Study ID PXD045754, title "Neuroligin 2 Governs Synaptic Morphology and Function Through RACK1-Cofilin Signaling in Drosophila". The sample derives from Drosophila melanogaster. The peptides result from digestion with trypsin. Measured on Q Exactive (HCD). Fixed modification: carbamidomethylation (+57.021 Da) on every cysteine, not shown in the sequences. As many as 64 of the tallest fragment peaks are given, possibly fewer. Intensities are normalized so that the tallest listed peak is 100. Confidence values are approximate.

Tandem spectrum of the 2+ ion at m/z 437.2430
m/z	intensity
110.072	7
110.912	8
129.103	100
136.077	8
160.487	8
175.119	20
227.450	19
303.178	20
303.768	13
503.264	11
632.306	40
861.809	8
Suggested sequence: LKEAEQR
Posterior probability: 0.80
Competing matches: KIEEAQR (confidence 0.10)
Different peptides fit this precursor.
Observed mass: 872.471 Da
Peaks accounted for for the first candidate:
| m/z | ion |
|---|---|
| 175.119 | y1+ |
| 303.178 | y2+ |
| 503.264 | y4+ |
| 632.306 | y5+ |